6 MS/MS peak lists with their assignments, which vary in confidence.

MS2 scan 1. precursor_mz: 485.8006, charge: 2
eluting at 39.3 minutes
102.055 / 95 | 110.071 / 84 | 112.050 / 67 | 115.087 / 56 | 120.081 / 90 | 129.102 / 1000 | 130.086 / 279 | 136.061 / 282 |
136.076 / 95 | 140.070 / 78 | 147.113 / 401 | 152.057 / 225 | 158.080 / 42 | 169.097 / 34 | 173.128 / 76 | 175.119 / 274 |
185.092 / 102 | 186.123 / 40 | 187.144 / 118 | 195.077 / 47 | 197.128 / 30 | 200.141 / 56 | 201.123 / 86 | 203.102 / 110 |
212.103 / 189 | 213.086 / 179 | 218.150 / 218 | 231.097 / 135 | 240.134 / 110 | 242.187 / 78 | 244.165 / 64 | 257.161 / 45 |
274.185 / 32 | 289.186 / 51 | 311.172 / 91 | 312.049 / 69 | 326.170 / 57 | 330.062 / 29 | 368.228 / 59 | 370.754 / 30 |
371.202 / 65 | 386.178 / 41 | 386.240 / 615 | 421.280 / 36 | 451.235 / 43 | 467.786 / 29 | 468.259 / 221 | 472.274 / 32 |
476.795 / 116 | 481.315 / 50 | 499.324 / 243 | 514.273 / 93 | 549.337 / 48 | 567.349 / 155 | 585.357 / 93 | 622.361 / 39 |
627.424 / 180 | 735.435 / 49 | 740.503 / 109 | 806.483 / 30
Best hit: ETIKIPAAK
Certainty: 99%
Modifications: none; Calculated monoisotopic mass: 969.5859 Da; Stretches of unproven order: none
Peak assignments:
102.055 / 95 <a1+> | 110.071 / 84 <?> | 112.050 / 67 <?> | 115.087 / 56 <?> | 120.081 / 90 <?> | 129.102 / 1000 <y1-H2O+> | 130.086 / 279 <y1-NH3+> | 136.061 / 282 <?> |
136.076 / 95 <?> | 140.070 / 78 <?> | 147.113 / 401 <y1+> | 152.057 / 225 <?> | 158.080 / 42 <?> | 169.097 / 34 <int(PA)> | 173.128 / 76 <?> | 175.119 / 274 <?> |
185.092 / 102 <?> | 186.123 / 40 <?> | 187.144 / 118 <?> | 195.077 / 47 <?> | 197.128 / 30 <?> | 200.141 / 56 <y2-H2O+> | 201.123 / 86 <y2-NH3+> | 203.102 / 110 <a2+> |
212.103 / 189 <?> | 213.086 / 179 <b2-H2O+> | 218.150 / 218 <y2+> | 231.097 / 135 <b2+> | 240.134 / 110 <int(PAA)> | 242.187 / 78 <int(IK)> | 244.165 / 64 <?> | 257.161 / 45 <?> |
274.185 / 32 <?> | 289.186 / 51 <y3+> | 311.172 / 91 <?> | 312.049 / 69 <?> | 326.170 / 57 <b3-H2O+> | 330.062 / 29 <?> | 368.228 / 59 <y4-H2O+> | 370.754 / 30 <y7++> |
371.202 / 65 <?> | 386.178 / 41 <?> | 386.240 / 615 <y4+> | 421.280 / 36 <y8++> | 451.235 / 43 <?> | 467.786 / 29 <?> | 468.259 / 221 <?> | 472.274 / 32 <b4+> |
476.795 / 116 <precursor-H2O++> | 481.315 / 50 <?> | 499.324 / 243 <y5+> | 514.273 / 93 <?> | 549.337 / 48 <?> | 567.349 / 155 <b5-H2O+> | 585.357 / 93 <b5+> | 622.361 / 39 <?> |
627.424 / 180 <y6+> | 735.435 / 49 <b7-H2O+> | 740.503 / 109 <y7+> | 806.483 / 30 <b8-H2O+>

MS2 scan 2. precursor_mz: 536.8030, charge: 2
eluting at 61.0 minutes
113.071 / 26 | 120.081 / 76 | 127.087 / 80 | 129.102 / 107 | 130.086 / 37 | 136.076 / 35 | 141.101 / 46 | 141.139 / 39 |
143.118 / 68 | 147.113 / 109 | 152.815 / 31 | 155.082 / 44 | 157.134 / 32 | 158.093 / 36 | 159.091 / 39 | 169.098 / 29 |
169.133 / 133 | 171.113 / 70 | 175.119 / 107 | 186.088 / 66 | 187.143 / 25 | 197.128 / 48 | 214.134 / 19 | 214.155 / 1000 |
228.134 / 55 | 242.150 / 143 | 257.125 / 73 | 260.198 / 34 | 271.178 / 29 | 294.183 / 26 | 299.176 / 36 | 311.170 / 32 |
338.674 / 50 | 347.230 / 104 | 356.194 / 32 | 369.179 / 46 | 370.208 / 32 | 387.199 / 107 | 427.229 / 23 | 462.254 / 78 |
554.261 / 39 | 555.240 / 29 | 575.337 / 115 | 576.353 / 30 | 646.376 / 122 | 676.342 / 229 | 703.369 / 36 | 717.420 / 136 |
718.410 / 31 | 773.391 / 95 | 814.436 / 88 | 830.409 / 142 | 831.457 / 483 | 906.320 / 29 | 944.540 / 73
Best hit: [+57.0215]-ALNAALDSIK
Certainty: 75%
Peak assignments:
113.071 / 26 <?> | 120.081 / 76 <?> | 127.087 / 80 <?> | 129.102 / 107 <y1-H2O+> | 130.086 / 37 <y1-NH3+> | 136.076 / 35 <?> | 141.101 / 46 <?> | 141.139 / 39 <?> |
143.118 / 68 <?> | 147.113 / 109 <y1+> | 152.815 / 31 <?> | 155.082 / 44 <?> | 157.134 / 32 <?> | 158.093 / 36 <int(NA-CO)> | 159.091 / 39 <?> | 169.098 / 29 <?> |
169.133 / 133 <?> | 171.113 / 70 <?> | 175.119 / 107 <?> | 186.088 / 66 <int(NA)> | 187.143 / 25 <?> | 197.128 / 48 <?> | 214.134 / 19 <?> | 214.155 / 1000 <a2+> |
228.134 / 55 <int(LN)> | 242.150 / 143 <b2+> | 257.125 / 73 <int(NAA)> | 260.198 / 34 <y2+> | 271.178 / 29 <?> | 294.183 / 26 <?> | 299.176 / 36 <?> | 311.170 / 32 <?> |
338.674 / 50 <?> | 347.230 / 104 <y3+> | 356.194 / 32 <b3+> | 369.179 / 46 <?> | 370.208 / 32 <int(LNAA)> | 387.199 / 107 <?> | 427.229 / 23 <b4+> | 462.254 / 78 <y4+> |
554.261 / 39 <?> | 555.240 / 29 <?> | 575.337 / 115 <y5+> | 576.353 / 30 <?> | 646.376 / 122 <y6+> | 676.342 / 229 <?> | 703.369 / 36 <?> | 717.420 / 136 <y7+> |
718.410 / 31 <?> | 773.391 / 95 <?> | 814.436 / 88 <y8-NH3+> | 830.409 / 142 <?> | 831.457 / 483 <y8+> | 906.320 / 29 <?> | 944.540 / 73 <y9+>

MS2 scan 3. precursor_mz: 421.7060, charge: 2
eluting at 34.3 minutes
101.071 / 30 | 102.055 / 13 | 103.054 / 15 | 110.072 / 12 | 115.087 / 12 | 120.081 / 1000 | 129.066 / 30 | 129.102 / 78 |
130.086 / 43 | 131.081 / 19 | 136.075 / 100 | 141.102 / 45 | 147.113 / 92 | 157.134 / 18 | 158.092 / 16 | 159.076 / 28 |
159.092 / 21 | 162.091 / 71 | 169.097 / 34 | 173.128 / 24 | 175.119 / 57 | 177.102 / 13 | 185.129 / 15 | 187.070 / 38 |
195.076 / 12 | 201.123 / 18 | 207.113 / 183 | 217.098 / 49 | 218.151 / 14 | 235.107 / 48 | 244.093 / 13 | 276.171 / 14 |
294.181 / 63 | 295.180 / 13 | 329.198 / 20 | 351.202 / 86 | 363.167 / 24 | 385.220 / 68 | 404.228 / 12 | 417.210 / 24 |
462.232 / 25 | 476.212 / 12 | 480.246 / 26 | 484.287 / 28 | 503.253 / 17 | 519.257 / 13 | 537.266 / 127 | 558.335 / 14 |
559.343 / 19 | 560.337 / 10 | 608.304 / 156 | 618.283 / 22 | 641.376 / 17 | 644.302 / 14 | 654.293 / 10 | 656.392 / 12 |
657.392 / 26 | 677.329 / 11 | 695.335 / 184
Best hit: FSAGQ[+0.9840]GFK
Certainty: 99%
Modifications: deamidation on Q5; Calculated monoisotopic mass: 841.3970 Da; Stretches of unproven order: none
Peak assignments:
101.071 / 30 <int(AG-CO)> | 102.055 / 13 <?> | 103.054 / 15 <?> | 110.072 / 12 <?> | 115.087 / 12 <?> | 120.081 / 1000 <imm F> | 129.066 / 30 <int(AG)> | 129.102 / 78 <y1-H2O+> |
130.086 / 43 <y1-NH3+> | 131.081 / 19 <int(SA-CO)> | 136.075 / 100 <?> | 141.102 / 45 <?> | 147.113 / 92 <y1+> | 157.134 / 18 <?> | 158.092 / 16 <?> | 159.076 / 28 <int(SA)> |
159.092 / 21 <?> | 162.091 / 71 <?> | 169.097 / 34 <?> | 173.128 / 24 <?> | 175.119 / 57 <?> | 177.102 / 13 <?> | 185.129 / 15 <?> | 187.070 / 38 <int(GQ[+0.9840])> |
195.076 / 12 <?> | 201.123 / 18 <?> | 207.113 / 183 <a2+> | 217.098 / 49 <b2-H2O+> | 218.151 / 14 <?> | 235.107 / 48 <b2+> | 244.093 / 13 <int(GQ[+0.9840]G)> | 276.171 / 14 <y2-H2O+> |
294.181 / 63 <y2+> | 295.180 / 13 <?> | 329.198 / 20 <?> | 351.202 / 86 <y3+> | 363.167 / 24 <b4+> | 385.220 / 68 <?> | 404.228 / 12 <?> | 417.210 / 24 <?> |
462.232 / 25 <y4-H2O+> | 476.212 / 12 <?> | 480.246 / 26 <y4+> | 484.287 / 28 <?> | 503.253 / 17 <?> | 519.257 / 13 <?> | 537.266 / 127 <y5+> | 558.335 / 14 <?> |
559.343 / 19 <?> | 560.337 / 10 <?> | 608.304 / 156 <y6+> | 618.283 / 22 <?> | 641.376 / 17 <?> | 644.302 / 14 <?> | 654.293 / 10 <?> | 656.392 / 12 <?> |
657.392 / 26 <?> | 677.329 / 11 <y7-H2O+> | 695.335 / 184 <y7+>

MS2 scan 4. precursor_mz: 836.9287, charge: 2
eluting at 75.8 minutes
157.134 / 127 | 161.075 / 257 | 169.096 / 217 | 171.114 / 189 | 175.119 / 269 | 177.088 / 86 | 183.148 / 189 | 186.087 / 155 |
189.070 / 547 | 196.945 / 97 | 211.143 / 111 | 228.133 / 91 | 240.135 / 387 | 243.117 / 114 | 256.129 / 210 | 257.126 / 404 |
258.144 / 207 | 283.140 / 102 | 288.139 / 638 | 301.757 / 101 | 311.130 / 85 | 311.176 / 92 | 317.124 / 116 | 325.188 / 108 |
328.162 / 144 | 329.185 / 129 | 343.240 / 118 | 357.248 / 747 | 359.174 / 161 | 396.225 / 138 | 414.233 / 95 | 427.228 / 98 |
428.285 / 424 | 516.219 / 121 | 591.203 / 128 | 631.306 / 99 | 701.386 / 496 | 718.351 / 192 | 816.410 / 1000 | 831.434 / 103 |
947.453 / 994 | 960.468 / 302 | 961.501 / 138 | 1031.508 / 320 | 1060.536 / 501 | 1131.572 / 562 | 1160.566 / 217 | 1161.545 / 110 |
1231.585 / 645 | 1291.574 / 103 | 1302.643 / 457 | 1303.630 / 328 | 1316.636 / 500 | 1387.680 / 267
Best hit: VSAIAAEAELSNAAAER
Certainty: 99%
Modifications: none; Calculated monoisotopic mass: 1671.8428 Da; Stretches of unproven order: V1-A3, N12-E16
Peak assignments:
157.134 / 127 <?> | 161.075 / 257 <?> | 169.096 / 217 <b2-H2O+> | 171.114 / 189 <?> | 175.119 / 269 <y1+> | 177.088 / 86 <?> | 183.148 / 189 <?> | 186.087 / 155 <?> |
189.070 / 547 <?> | 196.945 / 97 <?> | 211.143 / 111 <?> | 228.133 / 91 <?> | 240.135 / 387 <b3-H2O+> | 243.117 / 114 <?> | 256.129 / 210 <?> | 257.126 / 404 <int(NAA)> |
258.144 / 207 <b3+> | 283.140 / 102 <?> | 288.139 / 638 <?> | 301.757 / 101 <?> | 311.130 / 85 <?> | 311.176 / 92 <?> | 317.124 / 116 <?> | 325.188 / 108 <?> |
328.162 / 144 <int(NAAA)> | 329.185 / 129 <?> | 343.240 / 118 <?> | 357.248 / 747 <?> | 359.174 / 161 <?> | 396.225 / 138 <?> | 414.233 / 95 <?> | 427.228 / 98 <?> |
428.285 / 424 <?> | 516.219 / 121 <?> | 591.203 / 128 <?> | 631.306 / 99 <y6+> | 701.386 / 496 <?> | 718.351 / 192 <y7+> | 816.410 / 1000 <?> | 831.434 / 103 <y8+> |
947.453 / 994 <?> | 960.468 / 302 <y9+> | 961.501 / 138 <?> | 1031.508 / 320 <y10+> | 1060.536 / 501 <?> | 1131.572 / 562 <?> | 1160.566 / 217 <y11+> | 1161.545 / 110 <?> |
1231.585 / 645 <y12+> | 1291.574 / 103 <?> | 1302.643 / 457 <y13+> | 1303.630 / 328 <?> | 1316.636 / 500 <?> | 1387.680 / 267 <?>

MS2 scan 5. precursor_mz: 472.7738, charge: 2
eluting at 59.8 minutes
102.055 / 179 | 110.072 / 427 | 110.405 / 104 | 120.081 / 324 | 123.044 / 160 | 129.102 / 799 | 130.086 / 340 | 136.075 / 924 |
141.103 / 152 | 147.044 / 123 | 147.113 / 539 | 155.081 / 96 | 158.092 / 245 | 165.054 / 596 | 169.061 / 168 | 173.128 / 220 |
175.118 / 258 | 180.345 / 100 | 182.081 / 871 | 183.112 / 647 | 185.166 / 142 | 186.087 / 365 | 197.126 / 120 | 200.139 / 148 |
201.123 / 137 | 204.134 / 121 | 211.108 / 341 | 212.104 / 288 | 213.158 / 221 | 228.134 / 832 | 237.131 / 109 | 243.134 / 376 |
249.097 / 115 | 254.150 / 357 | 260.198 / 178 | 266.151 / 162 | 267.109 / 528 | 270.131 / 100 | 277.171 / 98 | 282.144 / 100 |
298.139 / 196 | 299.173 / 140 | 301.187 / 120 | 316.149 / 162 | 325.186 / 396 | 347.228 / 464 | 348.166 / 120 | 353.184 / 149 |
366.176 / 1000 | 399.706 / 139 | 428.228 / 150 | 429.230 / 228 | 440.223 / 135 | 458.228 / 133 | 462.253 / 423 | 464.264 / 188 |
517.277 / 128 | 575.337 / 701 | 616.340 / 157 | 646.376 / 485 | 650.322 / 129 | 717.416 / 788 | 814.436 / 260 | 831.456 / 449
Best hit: LNAALDSIK
Certainty: 99%
Modifications: none; Calculated monoisotopic mass: 943.5338 Da; Stretches of unproven order: none
Peak assignments:
102.055 / 179 <?> | 110.072 / 427 <?> | 110.405 / 104 <?> | 120.081 / 324 <?> | 123.044 / 160 <?> | 129.102 / 799 <y1-H2O+> | 130.086 / 340 <y1-NH3+> | 136.075 / 924 <?> |
141.103 / 152 <?> | 147.044 / 123 <?> | 147.113 / 539 <y1+> | 155.081 / 96 <?> | 158.092 / 245 <?> | 165.054 / 596 <?> | 169.061 / 168 <?> | 173.128 / 220 <?> |
175.118 / 258 <?> | 180.345 / 100 <?> | 182.081 / 871 <?> | 183.112 / 647 <?> | 185.166 / 142 <?> | 186.087 / 365 <?> | 197.126 / 120 <?> | 200.139 / 148 <a2+> |
201.123 / 137 <?> | 204.134 / 121 <?> | 211.108 / 341 <b2-NH3+> | 212.104 / 288 <?> | 213.158 / 221 <?> | 228.134 / 832 <b2+> | 237.131 / 109 <?> | 243.134 / 376 <?> |
249.097 / 115 <?> | 254.150 / 357 <?> | 260.198 / 178 <y2+> | 266.151 / 162 <?> | 267.109 / 528 <?> | 270.131 / 100 <?> | 277.171 / 98 <?> | 282.144 / 100 <b3-NH3+> |
298.139 / 196 <int(LDS-H2O)> | 299.173 / 140 <b3+> | 301.187 / 120 <?> | 316.149 / 162 <int(LDS)> | 325.186 / 396 <?> | 347.228 / 464 <y3+> | 348.166 / 120 <?> | 353.184 / 149 <b4-NH3+> |
366.176 / 1000 <?> | 399.706 / 139 <?> | 428.228 / 150 <?> | 429.230 / 228 <int(LDSI)> | 440.223 / 135 <?> | 458.228 / 133 <?> | 462.253 / 423 <y4+> | 464.264 / 188 <precursor-NH3++> |
517.277 / 128 <?> | 575.337 / 701 <y5+> | 616.340 / 157 <?> | 646.376 / 485 <y6+> | 650.322 / 129 <?> | 717.416 / 788 <y7+> | 814.436 / 260 <y8-NH3+> | 831.456 / 449 <y8+>

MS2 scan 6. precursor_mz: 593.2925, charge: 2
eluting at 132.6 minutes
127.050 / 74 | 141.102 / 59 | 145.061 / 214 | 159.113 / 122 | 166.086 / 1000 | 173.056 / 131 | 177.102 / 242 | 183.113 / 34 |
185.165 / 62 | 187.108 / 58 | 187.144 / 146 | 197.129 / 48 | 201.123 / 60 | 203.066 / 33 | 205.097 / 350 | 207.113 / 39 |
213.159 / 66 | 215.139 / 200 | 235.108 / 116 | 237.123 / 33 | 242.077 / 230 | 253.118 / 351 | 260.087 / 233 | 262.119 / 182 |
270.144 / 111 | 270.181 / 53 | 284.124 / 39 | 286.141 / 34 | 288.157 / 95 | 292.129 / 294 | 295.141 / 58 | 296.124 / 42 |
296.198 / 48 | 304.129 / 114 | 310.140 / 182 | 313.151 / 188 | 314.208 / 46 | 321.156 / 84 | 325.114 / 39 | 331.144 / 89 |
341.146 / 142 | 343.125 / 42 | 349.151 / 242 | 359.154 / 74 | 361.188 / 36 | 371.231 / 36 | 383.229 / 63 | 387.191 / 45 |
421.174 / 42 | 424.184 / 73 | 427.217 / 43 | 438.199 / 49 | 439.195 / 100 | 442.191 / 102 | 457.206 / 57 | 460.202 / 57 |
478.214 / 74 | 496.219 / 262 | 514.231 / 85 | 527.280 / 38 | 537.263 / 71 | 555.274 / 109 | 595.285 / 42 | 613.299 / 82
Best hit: GDSVTLVGFGSF
Certainty: 99%
Modifications: none; Calculated monoisotopic mass: 1184.5714 Da; Stretches of unproven order: G1-D2
Peak assignments:
127.050 / 74 <?> | 141.102 / 59 <?> | 145.061 / 214 <a2+> | 159.113 / 122 <int(SV-CO)> | 166.086 / 1000 <y1+> | 173.056 / 131 <b2+> | 177.102 / 242 <int(GF-CO)> | 183.113 / 34 <int(VT-H2O)> |
185.165 / 62 <int(LV-CO)> | 187.108 / 58 <int(SV)> | 187.144 / 146 <int(TL-CO)> | 197.129 / 48 <int(TL-H2O)> | 201.123 / 60 <int(VT)> | 203.066 / 33 <int(DS)> | 205.097 / 350 <int(GF)> | 207.113 / 39 <?> |
213.159 / 66 <int(LV)> | 215.139 / 200 <int(TL)> | 235.108 / 116 <y2-H2O+> | 237.123 / 33 <?> | 242.077 / 230 <b3-H2O+> | 253.118 / 351 <y2+> | 260.087 / 233 <b3+> | 262.119 / 182 <int(GFG)> |
270.144 / 111 <int(SVT-H2O)> | 270.181 / 53 <int(LVG)> | 284.124 / 39 <?> | 286.141 / 34 <?> | 288.157 / 95 <int(SVT)> | 292.129 / 294 <y3-H2O+> | 295.141 / 58 <?> | 296.124 / 42 <?> |
296.198 / 48 <int(VTL-H2O)> | 304.129 / 114 <?> | 310.140 / 182 <y3+> | 313.151 / 188 <?> | 314.208 / 46 <int(VTL)> | 321.156 / 84 <?> | 325.114 / 39 <?> | 331.144 / 89 <?> |
341.146 / 142 <b4-H2O+> | 343.125 / 42 <?> | 349.151 / 242 <int(GFGS)> | 359.154 / 74 <b4+> | 361.188 / 36 <int(VGFG)> | 371.231 / 36 <int(TLVG)> | 383.229 / 63 <?> | 387.191 / 45 <?> |
421.174 / 42 <?> | 424.184 / 73 <?> | 427.217 / 43 <?> | 438.199 / 49 <?> | 439.195 / 100 <y4-H2O+> | 442.191 / 102 <b5-H2O+> | 457.206 / 57 <y4+> | 460.202 / 57 <b5+> |
478.214 / 74 <?> | 496.219 / 262 <y5-H2O+> | 514.231 / 85 <y5+> | 527.280 / 38 <?> | 537.263 / 71 <?> | 555.274 / 109 <b6-H2O+> | 595.285 / 42 <y6-H2O+> | 613.299 / 82 <y6+>

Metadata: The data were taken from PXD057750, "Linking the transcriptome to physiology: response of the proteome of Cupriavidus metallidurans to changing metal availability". Organism: Cupriavidus metallidurans CH34. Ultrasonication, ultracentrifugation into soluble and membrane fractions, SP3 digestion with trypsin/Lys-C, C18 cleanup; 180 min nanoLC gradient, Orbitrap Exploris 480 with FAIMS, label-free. Experimental condition: medium: Tris-buffered mineral salt medium with sodium gluconate. The digesting enzyme was trypsin. Which instrument and fragmentation? Orbitrap Exploris 480 and HCD.